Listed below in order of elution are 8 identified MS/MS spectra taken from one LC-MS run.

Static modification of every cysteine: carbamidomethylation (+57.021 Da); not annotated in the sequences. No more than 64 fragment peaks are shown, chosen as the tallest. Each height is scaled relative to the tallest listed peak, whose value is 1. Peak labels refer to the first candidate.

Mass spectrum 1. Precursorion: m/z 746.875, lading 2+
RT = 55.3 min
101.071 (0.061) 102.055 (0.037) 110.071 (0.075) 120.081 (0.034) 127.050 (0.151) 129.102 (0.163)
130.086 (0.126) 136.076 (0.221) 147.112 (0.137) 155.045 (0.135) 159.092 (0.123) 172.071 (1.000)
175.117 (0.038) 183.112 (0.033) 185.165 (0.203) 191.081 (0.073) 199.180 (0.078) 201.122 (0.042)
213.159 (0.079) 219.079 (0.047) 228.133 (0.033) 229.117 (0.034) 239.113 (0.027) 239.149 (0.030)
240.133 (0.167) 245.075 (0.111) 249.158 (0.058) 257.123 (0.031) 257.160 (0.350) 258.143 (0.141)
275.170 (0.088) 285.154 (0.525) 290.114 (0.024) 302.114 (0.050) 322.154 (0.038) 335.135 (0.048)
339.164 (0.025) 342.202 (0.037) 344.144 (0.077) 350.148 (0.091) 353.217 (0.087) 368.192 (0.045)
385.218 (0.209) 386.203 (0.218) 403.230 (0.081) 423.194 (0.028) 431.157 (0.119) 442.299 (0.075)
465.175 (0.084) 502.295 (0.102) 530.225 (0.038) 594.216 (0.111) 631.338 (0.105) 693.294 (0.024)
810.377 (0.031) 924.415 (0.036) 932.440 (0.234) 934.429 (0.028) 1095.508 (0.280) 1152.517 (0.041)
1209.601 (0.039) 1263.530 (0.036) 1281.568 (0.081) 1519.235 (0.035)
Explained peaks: 147.11 is y1 +K, 275.17 is y2 +Q, 403.23 is y3 +Q, 502.30 is y4 +V, 631.34 is y5 +E, 932.44 is y7 +WD, 1095.51 is y8 +Y, 172.07 is b2 +GN, 285.15 is b3 +I, 129.10 is y1-H2O, 130.09 is y1-NH3, 258.14 is y2-NH3, 385.22 is y3-H2O, 386.20 is y3-NH3, 155.05 is b2-NH3, 257.16 is a3, 201.12 is int(EV-CO), 228.13 is int(NI), 229.12 is int(EV), 245.08 is int(DE), 257.12 is int(QQ), 302.11 is int(WD), 322.15 is int(YW-CO), 344.14 is int(DEV), 350.15 is int(YW), 431.16 is int(WDE), 465.18 is int(YWD), 530.23 is int(WDEV), 594.22 is int(YWDE), 101.07 is immonium Q, 102.06 is immonium E, 136.08 is immonium Y, 159.09 is immonium W
Putative peptide: GNIIYWDEVQQK
Match confidence: 99%
Also possible: none close
Measured neutral mass: 1491.735 Da

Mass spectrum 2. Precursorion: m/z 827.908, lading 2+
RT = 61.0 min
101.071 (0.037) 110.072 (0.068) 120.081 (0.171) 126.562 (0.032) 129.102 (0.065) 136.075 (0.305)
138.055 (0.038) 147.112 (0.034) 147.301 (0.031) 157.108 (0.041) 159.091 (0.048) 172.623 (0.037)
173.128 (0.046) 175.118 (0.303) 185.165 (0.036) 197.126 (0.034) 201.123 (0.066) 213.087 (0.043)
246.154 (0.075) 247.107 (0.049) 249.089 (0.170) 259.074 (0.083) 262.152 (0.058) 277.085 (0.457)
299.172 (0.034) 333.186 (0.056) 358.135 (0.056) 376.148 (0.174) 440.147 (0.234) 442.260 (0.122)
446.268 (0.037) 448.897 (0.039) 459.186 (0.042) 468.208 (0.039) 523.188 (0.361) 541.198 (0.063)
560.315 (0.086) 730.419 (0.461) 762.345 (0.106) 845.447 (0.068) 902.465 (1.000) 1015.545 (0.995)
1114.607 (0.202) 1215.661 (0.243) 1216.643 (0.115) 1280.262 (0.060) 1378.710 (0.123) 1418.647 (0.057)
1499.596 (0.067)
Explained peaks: 175.12 is y1 +R, 262.15 is y2 +S, 333.19 is y3 +A, 446.27 is y4 +L, 560.32 is y5 +N, 730.42 is y7 +AV, 845.45 is y8 +D, 902.47 is y9 +G, 1015.55 is y10 +I, 1114.61 is y11 +V, 1215.66 is y12 +T, 1378.71 is y13 +Y, 277.09 is b2 +M(ox)E, 440.15 is b3 +Y, 541.20 is b4 +T, 157.11 is y1-H2O, 213.09 is b2-CH4SO, 259.07 is b2-H2O, 376.15 is b3-CH4SO, 523.19 is b4-H2O, 249.09 is a2, 173.13 is int(TV-CO), 201.12 is int(TV), 299.17 is int(NLA), 136.08 is immonium Y
Putative peptide: M(ox)EYTVIGDAVNLASR
Match confidence: 99%
Also possible: none close
Measured neutral mass: 1653.801 Da

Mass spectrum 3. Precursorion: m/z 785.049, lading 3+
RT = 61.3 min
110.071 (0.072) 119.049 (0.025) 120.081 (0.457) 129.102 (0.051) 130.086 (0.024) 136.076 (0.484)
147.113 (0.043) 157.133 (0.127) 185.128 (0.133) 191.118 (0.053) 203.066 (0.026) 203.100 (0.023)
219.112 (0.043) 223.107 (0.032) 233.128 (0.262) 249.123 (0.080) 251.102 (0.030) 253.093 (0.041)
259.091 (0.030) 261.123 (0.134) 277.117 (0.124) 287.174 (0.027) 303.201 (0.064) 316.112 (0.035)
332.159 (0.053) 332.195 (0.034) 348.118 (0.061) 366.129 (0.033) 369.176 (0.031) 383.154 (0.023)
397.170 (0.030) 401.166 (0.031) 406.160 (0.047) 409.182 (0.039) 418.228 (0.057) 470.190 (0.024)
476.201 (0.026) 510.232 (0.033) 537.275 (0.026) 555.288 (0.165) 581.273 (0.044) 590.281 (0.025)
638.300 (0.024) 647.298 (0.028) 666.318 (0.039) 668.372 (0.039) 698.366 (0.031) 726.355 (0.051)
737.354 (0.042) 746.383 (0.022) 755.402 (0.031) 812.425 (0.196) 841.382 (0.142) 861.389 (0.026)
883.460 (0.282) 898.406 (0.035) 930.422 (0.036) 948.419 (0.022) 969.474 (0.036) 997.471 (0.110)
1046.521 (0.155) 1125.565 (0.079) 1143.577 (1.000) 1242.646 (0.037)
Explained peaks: 147.11 is y1 +K, 303.20 is y3 +GV, 418.23 is y4 +D, 555.29 is y5 +H, 668.37 is y6 +L, 755.40 is y7 +S, 812.43 is y8 +G, 883.46 is y9 +A, 1046.52 is y10 +Y, 1143.58 is y11 +P, 1242.65 is y12 +V, 185.13 is b2 +LA, 332.20 is b3 +F, 590.28 is b5 +EE, 647.30 is b6 +G, 861.39 is b8 +VD, 948.42 is b9 +S, 129.10 is y1-H2O, 130.09 is y1-NH3, 537.28 is y5-H2O, 1125.57 is y11-H2O, 930.42 is b9-H2O, 157.13 is a2, 191.12 is int(AF-CO), 203.07 is int(DS), 219.11 is int(AF), 223.11 is int(SY-CO), 233.13 is int(PY-CO), 249.12 is int(FE-CO), 251.10 is int(SY), 253.09 is int(HD), 259.09 is int(EE), 261.12 is int(PY), 277.12 is int(FE), 316.11 is int(EEG), 332.16 is int(PYA), 348.12 is int(DSY-H2O), 366.13 is int(DSY), 401.17 is int(EGVD), 406.16 is int(FEE), 409.18 is int(HDGV), 110.07 is immonium H, 120.08 is immonium F, 136.08 is immonium Y
Putative peptide: LAFEEGVDSYVPYAGSLHDGVK
Match confidence: 99%
Also possible: none close
Measured neutral mass: 2352.125 Da

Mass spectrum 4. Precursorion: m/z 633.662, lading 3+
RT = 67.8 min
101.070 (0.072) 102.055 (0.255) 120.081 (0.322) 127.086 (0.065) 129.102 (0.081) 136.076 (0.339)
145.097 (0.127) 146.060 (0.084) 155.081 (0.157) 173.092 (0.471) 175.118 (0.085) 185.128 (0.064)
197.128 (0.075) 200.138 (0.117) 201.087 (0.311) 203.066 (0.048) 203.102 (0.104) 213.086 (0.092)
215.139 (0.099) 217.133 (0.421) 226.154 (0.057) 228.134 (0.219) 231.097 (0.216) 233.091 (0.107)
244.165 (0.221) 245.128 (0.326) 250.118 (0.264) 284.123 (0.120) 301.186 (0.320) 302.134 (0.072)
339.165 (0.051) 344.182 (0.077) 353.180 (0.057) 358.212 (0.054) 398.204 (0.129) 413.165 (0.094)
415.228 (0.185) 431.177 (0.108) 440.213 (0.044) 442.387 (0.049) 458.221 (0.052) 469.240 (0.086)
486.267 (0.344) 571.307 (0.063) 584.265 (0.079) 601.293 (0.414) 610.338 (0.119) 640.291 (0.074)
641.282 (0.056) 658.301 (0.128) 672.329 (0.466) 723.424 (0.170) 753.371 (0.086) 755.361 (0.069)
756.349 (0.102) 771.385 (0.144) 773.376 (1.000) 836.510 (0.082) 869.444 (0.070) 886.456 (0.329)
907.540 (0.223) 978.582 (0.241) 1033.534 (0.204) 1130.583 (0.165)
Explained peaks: 175.12 is y1 +R, 610.34 is y5, 723.42 is y6 +L, 836.51 is y7 +I, 907.54 is y8 +A, 978.58 is y9 +A, 250.12 is a2, 101.07 is immonium Q, 102.06 is immonium E, 136.08 is immonium Y
Putative peptide: NYSDEQALAAILNAHLR
Match confidence: 90%
Also possible: none close
Measured neutral mass: 1897.964 Da
Probable co-eluting peptide: AETEINLPFITADANGPK [z=3] - 201.09 is b2, 244.17 is y2, 301.19 is y3, 302.13 is b3, 415.23 is y4, 431.18 is b4, 486.27 is y5, 601.29 is y6, 658.30 is b6, 672.33 is y7, 771.39 is b7, 773.38 is y8, 886.46 is y9, 1033.53 is y10, 1130.58 is y11

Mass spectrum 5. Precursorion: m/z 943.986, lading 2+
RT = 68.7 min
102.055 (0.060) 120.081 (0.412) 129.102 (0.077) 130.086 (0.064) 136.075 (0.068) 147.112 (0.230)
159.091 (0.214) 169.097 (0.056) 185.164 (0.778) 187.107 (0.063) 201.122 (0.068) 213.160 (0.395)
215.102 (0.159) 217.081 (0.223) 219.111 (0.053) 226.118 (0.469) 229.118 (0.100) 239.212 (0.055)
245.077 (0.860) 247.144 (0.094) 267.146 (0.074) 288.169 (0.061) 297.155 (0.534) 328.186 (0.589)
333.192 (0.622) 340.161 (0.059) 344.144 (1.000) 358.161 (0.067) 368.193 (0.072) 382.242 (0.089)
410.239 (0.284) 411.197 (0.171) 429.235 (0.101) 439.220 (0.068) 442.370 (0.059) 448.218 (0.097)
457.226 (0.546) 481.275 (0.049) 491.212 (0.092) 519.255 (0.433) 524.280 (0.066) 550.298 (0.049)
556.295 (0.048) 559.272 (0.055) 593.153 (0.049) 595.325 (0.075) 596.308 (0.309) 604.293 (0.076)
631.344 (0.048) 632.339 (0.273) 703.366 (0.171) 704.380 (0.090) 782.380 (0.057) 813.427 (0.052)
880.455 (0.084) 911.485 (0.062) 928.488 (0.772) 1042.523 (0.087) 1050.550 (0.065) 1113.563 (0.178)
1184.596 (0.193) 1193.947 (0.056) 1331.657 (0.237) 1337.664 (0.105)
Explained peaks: 147.11 is y1 +K, 333.19 is y2 +W, 448.22 is y3 +D, 519.26 is y4 +A, 632.34 is y5 +I, 928.49 is y8 +PQA, 1042.52 is y9 +N, 1113.56 is y10 +A, 1331.66 is y12 +FA, 213.16 is b2 +LV, 328.19 is b3 +D, 457.23 is b4 +E, 556.30 is b5 +V, 703.37 is b6 +F, 1184.60 is b11, 129.10 is y1-H2O, 130.09 is y1-NH3, 813.43 is y7-H2O, 439.22 is b4-H2O, 185.16 is a2, 429.24 is a4, 187.11 is int(VD-CO), 201.12 is int(EV-CO), 215.10 is int(VD), 217.08 is int(DE-CO), 219.11 is int(FA), 226.12 is int(PQ), 229.12 is int(EV), 245.08 is int(DE), 247.14 is int(VF), 297.16 is int(PQA), 340.16 is int(NPQ), 344.14 is int(VDE), 410.24 is int(PQAI), 411.20 is int(ANPQ), 481.28 is int(PQAIA), 491.21 is int(DEVF), 102.06 is immonium E, 120.08 is immonium F, 159.09 is immonium W
Putative peptide: LVDEVFAANPQAIADWK
Match confidence: 99%
Also possible: none close
Measured neutral mass: 1885.957 Da

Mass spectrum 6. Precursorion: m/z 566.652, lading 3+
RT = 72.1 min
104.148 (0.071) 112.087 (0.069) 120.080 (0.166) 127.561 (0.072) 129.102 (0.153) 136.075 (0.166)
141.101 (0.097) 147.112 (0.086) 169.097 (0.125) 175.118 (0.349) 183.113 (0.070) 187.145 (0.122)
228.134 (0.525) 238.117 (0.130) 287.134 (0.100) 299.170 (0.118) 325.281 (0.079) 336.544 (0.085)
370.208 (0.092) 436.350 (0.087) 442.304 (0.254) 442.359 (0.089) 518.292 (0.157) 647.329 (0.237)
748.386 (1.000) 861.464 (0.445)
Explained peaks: 175.12 is y1 +R, 518.29 is y4 +TLE, 647.33 is y5 +E, 748.39 is y6 +T, 861.46 is y7 +I, 228.13 is b2 +IN, 287.13 is y2-NH3, 141.10 is int(AP-CO), 169.10 is int(AP), 299.17 is int(NLA), 370.21 is int(NLAA), 112.09 is immonium R-NH3
Putative peptide: INLAAPASVITETLER
Match confidence: 90%
Also possible: none close
Measured neutral mass: 1696.934 Da

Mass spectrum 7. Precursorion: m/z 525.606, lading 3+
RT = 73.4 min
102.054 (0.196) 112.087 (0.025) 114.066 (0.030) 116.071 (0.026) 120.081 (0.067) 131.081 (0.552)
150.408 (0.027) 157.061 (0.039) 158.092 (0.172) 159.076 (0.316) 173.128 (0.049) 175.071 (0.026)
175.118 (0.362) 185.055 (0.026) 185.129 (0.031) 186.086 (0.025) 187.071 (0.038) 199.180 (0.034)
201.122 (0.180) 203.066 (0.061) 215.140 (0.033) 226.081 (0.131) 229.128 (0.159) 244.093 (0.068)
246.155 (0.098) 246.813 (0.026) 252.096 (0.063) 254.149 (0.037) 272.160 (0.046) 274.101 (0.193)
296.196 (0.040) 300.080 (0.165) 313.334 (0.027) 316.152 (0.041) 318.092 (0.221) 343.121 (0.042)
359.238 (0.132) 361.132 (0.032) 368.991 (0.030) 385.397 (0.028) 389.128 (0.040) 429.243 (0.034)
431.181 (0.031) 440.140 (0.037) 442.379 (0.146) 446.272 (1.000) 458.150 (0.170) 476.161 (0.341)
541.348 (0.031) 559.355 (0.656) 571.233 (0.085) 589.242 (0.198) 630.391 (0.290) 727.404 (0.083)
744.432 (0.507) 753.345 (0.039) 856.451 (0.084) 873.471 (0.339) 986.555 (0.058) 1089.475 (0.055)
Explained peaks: 175.12 is y1 +R, 246.16 is y2 +A, 359.24 is y3 +L, 446.27 is y4 +S, 559.36 is y5 +L, 630.39 is y6 +A, 744.43 is y7 +N, 873.47 is y8 +E, 986.56 is y9 +I, 159.08 is b2 +SA, 274.10 is b3 +D, 361.13 is b4 +S, 476.16 is b5 +D, 589.24 is b6 +I, 158.09 is y1-NH3, 229.13 is y2-NH3, 429.24 is y4-NH3, 541.35 is y5-H2O, 727.40 is y7-NH3, 856.45 is y8-NH3, 343.12 is b4-H2O, 458.15 is b5-H2O, 571.23 is b6-H2O, 131.08 is a2, 173.13 is int(LS-CO), 175.07 is int(DS-CO), 185.06 is int(DS-H2O), 185.13 is int(AL), 186.09 is int(NA), 187.07 is int(AD), 201.12 is int(LS), 203.07 is int(DS), 226.08 is int(EN-H2O), 244.09 is int(EN), 254.15 is int(ALS-H2O), 272.16 is int(ALS), 300.08 is int(DSD-H2O), 318.09 is int(DSD), 389.13 is int(ADSD), 102.05 is immonium E, 112.09 is immonium R-NH3
Putative peptide: SADSDIIENALSLAR
Match confidence: 99%
Also possible: none close
Measured neutral mass: 1573.796 Da

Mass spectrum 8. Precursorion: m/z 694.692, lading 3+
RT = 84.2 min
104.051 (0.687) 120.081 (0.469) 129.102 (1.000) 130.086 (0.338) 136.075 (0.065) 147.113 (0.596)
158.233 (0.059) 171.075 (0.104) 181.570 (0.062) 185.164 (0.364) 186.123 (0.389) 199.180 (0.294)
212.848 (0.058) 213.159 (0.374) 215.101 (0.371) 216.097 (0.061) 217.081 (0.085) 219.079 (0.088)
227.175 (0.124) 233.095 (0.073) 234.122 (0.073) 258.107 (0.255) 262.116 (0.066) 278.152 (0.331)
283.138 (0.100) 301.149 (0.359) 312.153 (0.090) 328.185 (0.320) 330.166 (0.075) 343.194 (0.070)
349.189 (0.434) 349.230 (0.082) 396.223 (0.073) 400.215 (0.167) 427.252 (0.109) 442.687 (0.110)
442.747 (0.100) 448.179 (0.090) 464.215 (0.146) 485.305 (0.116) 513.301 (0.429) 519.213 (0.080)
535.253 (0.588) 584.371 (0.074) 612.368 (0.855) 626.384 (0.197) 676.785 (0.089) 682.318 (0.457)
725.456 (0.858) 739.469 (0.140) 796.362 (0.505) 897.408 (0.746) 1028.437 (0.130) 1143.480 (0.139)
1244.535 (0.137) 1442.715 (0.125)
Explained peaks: 147.11 is y1 +K, 278.15 is y2 +M, 349.19 is y3 +A, 464.22 is y4 +D, 535.25 is y5 +A, 682.32 is y6 +F, 796.36 is y7 +N, 897.41 is y8 +T, 1143.48 is y10 +DM, 186.12 is b2 +GK, 301.15 is b3 +D, 400.22 is b4 +V, 513.30 is b5 +L, 612.37 is b6 +V, 725.46 is b7 +L, 129.10 is y1-H2O, 130.09 is y1-NH3, 283.14 is b3-H2O, 485.31 is a5, 584.37 is a6, 185.16 is int(VL-CO), 199.18 is int(LL-CO), 213.16 is int(VL), 215.10 is int(DV), 216.10 is int(TN), 217.08 is int(TD), 227.18 is int(LL), 233.10 is int(MT), 234.12 is int(NF-CO), 258.11 is int(ADA), 262.12 is int(NF), 312.15 is int(LTD-H2O), 328.19 is int(DVL), 330.17 is int(LTD), 343.19 is int(KDV), 427.25 is int(DVLV), 448.18 is int(NFAD), 104.05 is immonium M, 120.08 is immonium F
Putative peptide: GKDVLVLLTDMTNFADAMK
Match confidence: 99%
Also possible: none close
Measured neutral mass: 2081.054 Da

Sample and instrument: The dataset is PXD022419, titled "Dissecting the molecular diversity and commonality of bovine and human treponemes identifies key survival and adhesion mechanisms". Proteolytic enzyme: trypsin. The peptides were measured on Q Exactive.